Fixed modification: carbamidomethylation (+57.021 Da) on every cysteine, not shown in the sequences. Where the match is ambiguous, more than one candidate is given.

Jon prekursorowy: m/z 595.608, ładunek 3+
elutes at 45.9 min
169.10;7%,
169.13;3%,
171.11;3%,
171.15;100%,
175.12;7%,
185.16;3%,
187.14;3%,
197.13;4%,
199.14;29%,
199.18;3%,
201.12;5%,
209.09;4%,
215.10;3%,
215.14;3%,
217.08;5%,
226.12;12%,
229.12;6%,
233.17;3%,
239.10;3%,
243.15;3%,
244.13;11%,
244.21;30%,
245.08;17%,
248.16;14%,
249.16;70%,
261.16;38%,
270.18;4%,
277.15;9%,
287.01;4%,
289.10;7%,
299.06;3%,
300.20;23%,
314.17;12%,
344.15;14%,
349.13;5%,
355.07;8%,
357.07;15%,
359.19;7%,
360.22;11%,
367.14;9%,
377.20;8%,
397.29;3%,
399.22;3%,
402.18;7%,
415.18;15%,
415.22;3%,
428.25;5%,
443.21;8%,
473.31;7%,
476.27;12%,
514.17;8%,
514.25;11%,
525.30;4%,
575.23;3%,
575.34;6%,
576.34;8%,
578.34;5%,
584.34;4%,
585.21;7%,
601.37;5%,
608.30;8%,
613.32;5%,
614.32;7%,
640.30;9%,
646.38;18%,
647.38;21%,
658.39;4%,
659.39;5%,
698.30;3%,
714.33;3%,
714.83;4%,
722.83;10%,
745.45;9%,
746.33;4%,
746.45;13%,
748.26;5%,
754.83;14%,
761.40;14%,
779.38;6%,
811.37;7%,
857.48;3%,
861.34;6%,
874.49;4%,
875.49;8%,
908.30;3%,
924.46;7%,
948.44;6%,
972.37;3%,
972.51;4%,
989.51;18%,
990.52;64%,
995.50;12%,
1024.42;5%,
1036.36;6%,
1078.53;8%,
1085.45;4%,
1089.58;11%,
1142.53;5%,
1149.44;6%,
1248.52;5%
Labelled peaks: 249.16 [a2]; 261.16 [y2]; 761.40 [y6]; 754.83 [y12^2+]; 995.50 [y8]; 360.22 [y3]; 244.13 [y2-17]; 722.83 [y12-64^2+]; 640.30 [y10^2+]; 277.15 [b2]; 367.14 [int(NDH)]; 1078.53 [y9-64]; 608.30 [y10-64^2+]; 514.17 [int(NDHM(+15.99))]; 402.18 [int(CQL)]; 924.46 [y7]; 473.31 [y4]; 811.37 [y13^2+]; 779.38 [y13-64^2+]; 1142.53 [y9]; 1024.42 [b8]; 601.37 [y5]; 1248.52 [b10-64]; 746.33 [y12-17^2+]; 584.34 [y5-17]; 243.15 [y2-18]
Candidate sequences: {"YINDHM(+15.99)AYCQLVNK": 0.99}
Modifications: oxidation on M6 | Chemical formula: C77H117N21O24S2 | Calculated monoisotopic mass: 1783.8022 Da | Bond coverage: 11 of 13 | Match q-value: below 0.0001 | Source protein: SnoRNA binding protein, putative (EHI_183900, C4MAW3) | Observed mass: 1783.802 Da | Order taken from the database: N3-D4, N13-K14
Probably mixed in: VVDEVAVVETK, 2+, precursor 594.33. Ions: 199.14 [b2]; 248.16 [y2]; 314.17 [b3]; 377.20 [y3]; 443.21 [b4]; 476.27 [y4]; 575.34 [y5]; 613.32 [b6]; 646.38 [y6]; 745.45 [y7]; 874.49 [y8]; 989.51 [y9]

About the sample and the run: Biological source: Entamoeba histolytica HM-1:IMSS. The study asks which proteins bind the Rho small GTPase EhRacM, a negative regulator of macropinocytosis in Entamoeba histolytica. HA-tagged EhRacM and an empty HA vector (mock) were expressed in trophozoites, crosslinked, and immunoprecipitated with anti-HA. Three independent co-IP pairs were analysed by shotgun proteomics. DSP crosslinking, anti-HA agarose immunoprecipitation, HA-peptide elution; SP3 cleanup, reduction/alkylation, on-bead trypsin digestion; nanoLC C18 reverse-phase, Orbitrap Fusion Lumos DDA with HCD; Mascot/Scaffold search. Sample conditions: strain: HM-1:IMSS; material: trophozoites; genotype: HA-EhRacM overexpression; treatment: DSP crosslinking; medium: BIS medium; extract: anti-HA co-immunoprecipitation eluate. Proteins were digested with trypsin. Instrument = Orbitrap Fusion Lumos.